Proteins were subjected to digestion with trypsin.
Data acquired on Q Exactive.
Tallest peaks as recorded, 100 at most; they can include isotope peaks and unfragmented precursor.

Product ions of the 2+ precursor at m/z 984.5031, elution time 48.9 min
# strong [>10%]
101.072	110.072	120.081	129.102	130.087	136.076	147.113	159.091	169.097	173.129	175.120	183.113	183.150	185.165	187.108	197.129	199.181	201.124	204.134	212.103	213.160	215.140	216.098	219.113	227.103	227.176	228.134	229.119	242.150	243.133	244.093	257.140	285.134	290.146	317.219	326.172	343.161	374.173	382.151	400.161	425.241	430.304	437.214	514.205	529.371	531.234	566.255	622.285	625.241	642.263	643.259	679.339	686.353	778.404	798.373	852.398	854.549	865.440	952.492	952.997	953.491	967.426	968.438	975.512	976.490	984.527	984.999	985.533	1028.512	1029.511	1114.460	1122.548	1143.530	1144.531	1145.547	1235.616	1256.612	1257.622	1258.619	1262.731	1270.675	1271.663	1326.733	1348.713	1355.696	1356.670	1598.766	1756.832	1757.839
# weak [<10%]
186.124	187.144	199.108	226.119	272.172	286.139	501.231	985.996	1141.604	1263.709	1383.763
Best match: HFDNQPIDM(ox)PLDVLLGK (confident, 99%)
Elemental formula: C88H138N22O27S; Explained intensity: 35%; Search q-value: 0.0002; Observed mass: 1966.992 Da
Annotated peaks:
m/z 147.113: y1
m/z 204.134: y2
m/z 317.219: y3
m/z 430.304: y4
m/z 529.371: y5
m/z 1326.733: y12
m/z 285.134: b2
m/z 400.161: b3
m/z 514.205: b4
m/z 642.263: b5
m/z 852.398: b7
m/z 967.426: b8
m/z 1114.460: b9
m/z 129.102: y1-H2O
m/z 130.087: y1-NH3
m/z 186.124: y2-H2O
m/z 187.108: y2-NH3
m/z 1262.731: y12-CH4SO
m/z 382.151: b3-H2O
m/z 625.241: b5-NH3
m/z 257.140: a2
m/z 326.172: internal PID
m/z 425.241: internal PLDV
m/z 101.072: Q immonium
m/z 110.072: H immonium
m/z 120.081: F immonium
m/z 286.139: b2 13C
m/z 968.438: b8 13C